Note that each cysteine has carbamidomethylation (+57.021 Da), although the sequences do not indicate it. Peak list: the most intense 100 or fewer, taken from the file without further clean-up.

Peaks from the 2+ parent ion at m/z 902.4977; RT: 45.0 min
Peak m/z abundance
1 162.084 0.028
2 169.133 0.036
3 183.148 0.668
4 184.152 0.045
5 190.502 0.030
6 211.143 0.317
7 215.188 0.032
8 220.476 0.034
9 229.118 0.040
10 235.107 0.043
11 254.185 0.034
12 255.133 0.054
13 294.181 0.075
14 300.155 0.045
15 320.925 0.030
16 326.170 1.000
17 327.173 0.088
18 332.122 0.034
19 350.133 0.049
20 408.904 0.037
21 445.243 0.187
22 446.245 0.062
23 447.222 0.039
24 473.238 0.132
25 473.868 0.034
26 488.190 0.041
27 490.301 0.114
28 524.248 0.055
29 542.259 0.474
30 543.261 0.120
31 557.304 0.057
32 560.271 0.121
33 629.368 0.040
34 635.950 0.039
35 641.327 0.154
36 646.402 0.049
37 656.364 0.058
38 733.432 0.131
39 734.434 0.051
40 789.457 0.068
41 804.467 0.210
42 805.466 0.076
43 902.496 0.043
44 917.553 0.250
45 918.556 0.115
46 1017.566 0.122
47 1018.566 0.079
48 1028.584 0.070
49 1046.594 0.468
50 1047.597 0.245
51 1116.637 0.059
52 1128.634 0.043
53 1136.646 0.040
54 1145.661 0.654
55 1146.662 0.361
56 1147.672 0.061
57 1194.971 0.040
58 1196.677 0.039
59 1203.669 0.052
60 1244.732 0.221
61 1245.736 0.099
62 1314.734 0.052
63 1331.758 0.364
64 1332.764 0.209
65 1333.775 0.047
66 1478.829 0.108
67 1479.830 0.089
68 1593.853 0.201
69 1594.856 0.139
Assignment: [+26.0157]-ALDFSVVELASRPVFK
P(correct): 90%
Alternative assignments: none found
Modifications: an acetaldehyde adduct on the N-terminus; Mass error: -6.8 ppm; Matched intensity: 87%; Bonds covered: 12 of 15; Protein match: Transcription-repair-coupling factor (mfd, A5FKM8); Protein positions: 302-317; Organism: Flavobacterium johnsoniae; Residues whose order the peaks leave open: A1-L2, P13-V14, F15-K16
Peaks accounted for: a2 = 183.15 | a2 M+1 = 184.15 | b2 = 211.14 | internal-LD = 229.12 | internal-FS = 235.11 | y2 = 294.18 | b3 = 326.17 | b3 M+1 = 327.17 | internal-DFS-H2O = 332.12 | internal-DFS = 350.13 | a4 = 445.24 | a4 M+1 = 446.25 | b4 = 473.24 | y4 = 490.30 | b5-H2O = 542.26 | b5-H2O M+1 = 543.26 | b5 = 560.27 | y5-NH3 = 629.37 | b6-H2O = 641.33 | y5 = 646.40 | y6 = 733.43 | y6 M+1 = 734.43 | y7 = 804.47 | y7 M+1 = 805.47 | prec^2+ = 902.50 | y8 = 917.55 | y8 M+1 = 918.56 | y9-H2O = 1028.58 | y9 = 1046.59 | y9 M+1 = 1047.60 | y10-NH3 = 1128.63 | y10 = 1145.66 | y10 M+1 = 1146.66 | y10 M+2 = 1147.67 | y11 = 1244.73 | y11 M+1 = 1245.74 | y12-NH3 = 1314.73 | y12 = 1331.76 | y12 M+1 = 1332.76 | y12 M+2 = 1333.78 | y13 = 1478.83 | y13 M+1 = 1479.83 | y14 = 1593.85 | y14 M+1 = 1594.86

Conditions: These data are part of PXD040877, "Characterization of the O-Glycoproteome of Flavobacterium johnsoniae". The biological source of the sample is Flavobacterium johnsoniae UW101. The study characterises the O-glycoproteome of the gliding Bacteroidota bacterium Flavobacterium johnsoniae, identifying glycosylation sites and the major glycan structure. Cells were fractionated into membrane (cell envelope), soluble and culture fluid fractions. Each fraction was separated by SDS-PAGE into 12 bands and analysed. Sample conditions: strain: UW101; material: soluble fraction; extract: SDS-PAGE gel bands, trypsin digest. Proteins were subjected to digestion with trypsin. Spectra from Orbitrap Fusion Lumos.